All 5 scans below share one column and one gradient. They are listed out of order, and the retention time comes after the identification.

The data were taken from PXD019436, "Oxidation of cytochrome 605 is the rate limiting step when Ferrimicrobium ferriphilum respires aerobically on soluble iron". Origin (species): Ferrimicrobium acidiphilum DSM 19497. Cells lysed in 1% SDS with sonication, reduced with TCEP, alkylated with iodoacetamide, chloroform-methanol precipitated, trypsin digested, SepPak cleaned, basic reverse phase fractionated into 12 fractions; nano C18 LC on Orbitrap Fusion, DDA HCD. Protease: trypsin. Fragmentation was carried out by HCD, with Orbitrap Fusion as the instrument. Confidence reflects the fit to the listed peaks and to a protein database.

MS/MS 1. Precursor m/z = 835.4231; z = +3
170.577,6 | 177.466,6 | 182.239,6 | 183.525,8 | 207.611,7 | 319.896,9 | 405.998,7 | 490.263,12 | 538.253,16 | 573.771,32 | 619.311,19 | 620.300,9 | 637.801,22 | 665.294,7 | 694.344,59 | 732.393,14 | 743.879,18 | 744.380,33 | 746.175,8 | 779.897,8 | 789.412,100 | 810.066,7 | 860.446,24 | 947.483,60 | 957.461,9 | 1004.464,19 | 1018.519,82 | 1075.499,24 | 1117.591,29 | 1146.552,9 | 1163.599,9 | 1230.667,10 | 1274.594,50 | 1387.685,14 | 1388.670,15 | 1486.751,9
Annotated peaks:
490.26	y4
619.31	y5
732.39	y6
789.41	y7
860.45	y8
947.48	y9
1004.46	b9
1018.52	y10
1075.50	b10
1117.59	y11
1230.67	y12
1274.59	b12
1387.69	b13
1486.75	b14
Putative peptide: PLEGFTETEAAQLVASAGIEEVSR
ID confidence: 0.99
Alternative assignments: none
Recorded at 43.6 min

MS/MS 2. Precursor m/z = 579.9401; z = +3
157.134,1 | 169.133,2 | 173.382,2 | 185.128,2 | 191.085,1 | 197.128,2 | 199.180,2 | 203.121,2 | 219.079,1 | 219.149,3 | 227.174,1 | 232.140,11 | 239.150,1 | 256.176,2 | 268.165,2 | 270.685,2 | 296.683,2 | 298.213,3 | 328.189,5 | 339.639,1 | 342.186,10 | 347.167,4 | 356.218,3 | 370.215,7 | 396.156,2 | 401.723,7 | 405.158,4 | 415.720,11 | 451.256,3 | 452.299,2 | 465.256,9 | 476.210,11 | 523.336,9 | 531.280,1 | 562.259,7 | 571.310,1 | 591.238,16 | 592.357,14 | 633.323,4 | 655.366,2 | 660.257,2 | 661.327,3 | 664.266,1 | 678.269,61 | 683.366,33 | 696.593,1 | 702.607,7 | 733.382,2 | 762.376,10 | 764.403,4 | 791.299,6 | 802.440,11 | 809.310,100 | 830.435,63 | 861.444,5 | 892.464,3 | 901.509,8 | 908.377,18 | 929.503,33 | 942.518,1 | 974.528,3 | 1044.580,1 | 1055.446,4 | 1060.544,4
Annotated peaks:
169.13	int PV-28
191.09	int MS-28
197.13	int PV
219.08	int MS
232.14	y2
239.15	b2-17
256.18	b2
268.17	int PVA
339.64	y6^2+
342.19	b6^2+
347.17	y3
396.16	y7-18^2+
405.16	y7^2+
415.72	b7^2+
452.30	b4
465.26	b8^2+
476.21	y4
523.34	b5
591.24	y5
660.26	y6-18
678.27	y6
683.37	b6
791.30	y7-18
802.44	a7
809.31	y7
830.44	b7
901.51	a8
908.38	y8
929.50	b8
1055.45	y9
1060.54	b9
Putative peptide: VRPVAC[+57.0215]FVMSDEN[+0.9840]GR
ID confidence: 0.99
Alternative assignments: none
Recorded at 27.9 min

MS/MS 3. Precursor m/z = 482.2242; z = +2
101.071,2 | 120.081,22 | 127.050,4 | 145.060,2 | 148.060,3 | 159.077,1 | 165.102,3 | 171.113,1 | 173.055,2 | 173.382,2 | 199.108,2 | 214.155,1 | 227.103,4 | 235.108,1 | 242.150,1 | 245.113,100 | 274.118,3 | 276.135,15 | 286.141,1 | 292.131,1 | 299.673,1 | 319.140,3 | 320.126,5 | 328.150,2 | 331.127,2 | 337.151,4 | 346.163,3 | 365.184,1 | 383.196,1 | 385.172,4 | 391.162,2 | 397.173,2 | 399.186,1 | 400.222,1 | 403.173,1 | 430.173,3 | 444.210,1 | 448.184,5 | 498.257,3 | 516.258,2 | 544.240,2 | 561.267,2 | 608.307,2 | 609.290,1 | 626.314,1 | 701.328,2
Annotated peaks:
101.07	Q immonium
120.08	F immonium
145.06	a2
148.06	y1
159.08	int GT
171.11	int IG
173.06	b2
199.11	int TP
214.16	int QI-28
227.10	y2-18
242.15	int QI
245.11	y2
276.14	int FQ
292.13	a3
320.13	b3
328.15	y3-18
346.16	y3
385.17	y4-18
391.16	int DFQ
400.22	int QIGT
430.17	b4-18
448.18	b4
498.26	y5-18
516.26	y5
544.24	b5-17
561.27	b5
626.31	y6-18
701.33	b7-18
Putative peptide: GDFQIGTPE
ID confidence: 0.99
Alternative assignments: none
Recorded at 31.6 min

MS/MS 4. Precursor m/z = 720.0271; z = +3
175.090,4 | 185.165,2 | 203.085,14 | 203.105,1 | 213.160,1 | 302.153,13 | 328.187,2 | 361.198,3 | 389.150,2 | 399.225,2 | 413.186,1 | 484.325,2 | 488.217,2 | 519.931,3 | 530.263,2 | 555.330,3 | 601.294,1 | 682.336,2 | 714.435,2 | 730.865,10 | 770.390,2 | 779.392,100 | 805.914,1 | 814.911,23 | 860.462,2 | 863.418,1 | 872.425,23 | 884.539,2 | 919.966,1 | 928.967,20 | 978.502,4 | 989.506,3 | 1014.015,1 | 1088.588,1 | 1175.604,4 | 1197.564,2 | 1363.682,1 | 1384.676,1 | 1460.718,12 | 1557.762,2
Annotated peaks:
175.09	a2
185.17	int VL-28
203.09	b2
213.16	int VL
302.15	b3
328.19	int VLD
361.20	y2
399.23	int AVLD
530.26	b5
601.29	b6
682.34	y11^2+
730.87	y12^2+
770.39	y13-18^2+
779.39	y13^2+
805.91	y14-18^2+
814.91	y14^2+
860.46	y6
863.42	y15-18^2+
872.43	y15^2+
919.97	y16-18^2+
928.97	y16^2+
978.50	y17^2+
989.51	y7
1014.02	y18^2+
1088.59	y8
1175.60	y9
1363.68	y11
1460.72	y12
1557.76	y13
Putative peptide: MAVLDAPPGMSVQ[+0.9840]Q[+0.9840]IKEWR
ID confidence: 0.99
Alternative assignments: none
Recorded at 36.3 min

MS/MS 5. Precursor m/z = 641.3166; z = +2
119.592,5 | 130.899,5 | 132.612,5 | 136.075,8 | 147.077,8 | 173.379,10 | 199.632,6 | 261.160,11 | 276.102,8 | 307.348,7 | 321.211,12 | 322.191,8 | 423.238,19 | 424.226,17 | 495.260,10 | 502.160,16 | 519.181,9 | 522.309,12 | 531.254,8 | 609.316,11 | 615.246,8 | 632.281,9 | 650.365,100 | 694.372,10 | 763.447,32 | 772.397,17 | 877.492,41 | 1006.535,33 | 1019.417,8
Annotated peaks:
276.10	b3
322.19	y2
423.24	y3
495.26	y9-17^2+
502.16	b5-17
519.18	b5
522.31	y4
609.32	precursor-64^2+
615.25	b6-17
632.28	b6
650.37	y6
763.45	y7
877.49	y8
1006.54	y9
Putative peptide: GAM[+15.9949]ENLGAVTFR
ID confidence: 0.99
Alternative assignments: none
Recorded at 28.0 min